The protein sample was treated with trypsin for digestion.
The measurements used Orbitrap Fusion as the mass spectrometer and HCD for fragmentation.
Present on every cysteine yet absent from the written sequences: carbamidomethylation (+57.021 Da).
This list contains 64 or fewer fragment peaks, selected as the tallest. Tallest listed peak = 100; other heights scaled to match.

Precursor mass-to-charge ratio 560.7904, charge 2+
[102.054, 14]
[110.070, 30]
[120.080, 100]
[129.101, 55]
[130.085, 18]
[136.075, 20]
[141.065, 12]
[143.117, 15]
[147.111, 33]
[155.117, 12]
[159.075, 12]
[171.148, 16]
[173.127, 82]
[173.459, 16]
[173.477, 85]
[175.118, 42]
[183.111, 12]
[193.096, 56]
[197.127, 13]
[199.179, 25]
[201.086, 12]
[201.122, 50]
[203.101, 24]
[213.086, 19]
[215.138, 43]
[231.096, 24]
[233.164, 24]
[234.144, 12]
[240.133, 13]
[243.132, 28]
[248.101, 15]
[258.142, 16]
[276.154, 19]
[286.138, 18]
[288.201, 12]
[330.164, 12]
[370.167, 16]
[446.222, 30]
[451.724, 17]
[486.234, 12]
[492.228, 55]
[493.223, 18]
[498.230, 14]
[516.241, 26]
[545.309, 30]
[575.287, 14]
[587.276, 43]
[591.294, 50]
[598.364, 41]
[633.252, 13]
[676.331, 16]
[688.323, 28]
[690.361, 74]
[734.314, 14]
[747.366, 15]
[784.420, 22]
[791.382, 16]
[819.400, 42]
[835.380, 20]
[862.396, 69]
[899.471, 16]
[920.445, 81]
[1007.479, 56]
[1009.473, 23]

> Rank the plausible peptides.
- LSTEVVSEEK [0.99]

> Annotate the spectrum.
E immonium 102.054
y1-H2O 129.101
y1-NH3 130.085
y1 147.111
a2 173.127
b2-H2O 183.111
b2 201.122
y2-H2O 258.142
y2 276.154
TEV internal 330.164
y8-H2O++ 451.724
y4 492.228
y5 591.294
y6 690.361
y7 819.400
y8 920.445
y9 1007.479
Further peaks fit a co-eluting peptide: IFDATTNNAR, charge 2, m/z 561.78; its peaks: y1 175.118, y5 575.287, y6 676.331, y7 747.366, y8 862.396